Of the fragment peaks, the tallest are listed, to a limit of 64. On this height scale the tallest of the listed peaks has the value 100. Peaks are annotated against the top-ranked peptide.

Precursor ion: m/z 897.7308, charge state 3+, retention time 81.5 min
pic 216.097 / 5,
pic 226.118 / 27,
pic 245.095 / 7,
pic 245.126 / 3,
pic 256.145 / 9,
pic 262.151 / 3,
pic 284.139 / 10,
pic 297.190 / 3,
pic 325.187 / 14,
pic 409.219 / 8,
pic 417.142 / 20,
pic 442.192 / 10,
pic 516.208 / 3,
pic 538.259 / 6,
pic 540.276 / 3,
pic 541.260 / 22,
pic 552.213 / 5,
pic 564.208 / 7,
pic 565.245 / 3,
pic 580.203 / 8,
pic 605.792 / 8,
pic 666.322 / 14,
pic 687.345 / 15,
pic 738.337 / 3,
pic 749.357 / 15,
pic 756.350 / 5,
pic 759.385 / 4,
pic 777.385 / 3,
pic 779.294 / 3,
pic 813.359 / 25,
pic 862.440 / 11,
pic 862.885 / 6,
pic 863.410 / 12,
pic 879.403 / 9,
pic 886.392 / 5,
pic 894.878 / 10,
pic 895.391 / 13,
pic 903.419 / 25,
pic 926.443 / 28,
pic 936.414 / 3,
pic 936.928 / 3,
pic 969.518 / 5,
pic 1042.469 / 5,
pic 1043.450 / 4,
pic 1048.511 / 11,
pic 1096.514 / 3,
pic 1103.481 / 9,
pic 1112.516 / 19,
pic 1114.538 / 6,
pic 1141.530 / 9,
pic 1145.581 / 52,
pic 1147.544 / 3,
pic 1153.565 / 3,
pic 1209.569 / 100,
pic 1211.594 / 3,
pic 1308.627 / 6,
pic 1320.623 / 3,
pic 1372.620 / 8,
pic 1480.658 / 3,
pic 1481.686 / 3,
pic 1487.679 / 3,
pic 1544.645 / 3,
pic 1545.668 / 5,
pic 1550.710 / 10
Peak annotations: 262.151 -> y2 +SR; 409.219 -> y3 +F; 538.259 -> y4 +E; 666.322 -> y5 +Q; 813.359 -> y6 +M[+15.9949]; 926.443 -> y7 +L; 1112.516 -> y8 +W; 1209.569 -> y9 +P; 1372.620 -> y10 +Y; 1487.679 -> y11 +D; 894.878 -> y14²⁺ +PM[+15.9949]G; 442.192 -> b4; 541.260 -> b5 +V; 756.350 -> b7 +SQ; 903.419 -> b8 +F; 245.126 -> y2-NH3; 749.357 -> y6-CH4SO; 862.440 -> y7-CH4SO; 1308.627 -> y10-CH4SO; 862.885 -> y14-CH4SO²⁺; 738.337 -> b7-H2O; 886.392 -> b8-NH3; 216.097 -> internal-SQ; 226.118 -> internal-PQ; 245.095 -> internal-PM[+15.9949]; 256.145 -> internal-PW-CO; 284.139 -> internal-PW; 325.187 -> internal-PQV; 417.142 -> internal-PM[+15.9949]GD; 540.276 -> internal-PQVSQ; 552.213 -> internal-M[+15.9949]QEF; 580.203 -> internal-PM[+15.9949]GDY; 687.345 -> internal-PQVSQF
Candidates, best first:
1) TDPQVSQFPM[+15.9949]GDYPWLM[+15.9949]QEFSR (99%)
Modified residues: oxidation on M10 and oxidation on M17; Formula: C120H171N29O38S2; Mass error: -2.8 ppm; Backbone bonds with an ion: 14 of 21; From protein: DUF6314 domain-containing protein (SMACR_01467, A0A8S8ZS00); Protein positions: 421-442; Species: Sordaria macrospora

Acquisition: This sample is of Sordaria macrospora origin. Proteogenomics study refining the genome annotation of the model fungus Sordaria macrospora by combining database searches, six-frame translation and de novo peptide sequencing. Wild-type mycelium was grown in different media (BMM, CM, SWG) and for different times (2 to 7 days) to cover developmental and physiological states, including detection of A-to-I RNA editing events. Experimental condition: strain: R19027 (wild type); genotype: wild type; genome: PRJNA391581; material: mycelium; time: 7 days; medium: BMM liquid medium; method: trypsin digestion, pH 8. Digestion protease: trypsin.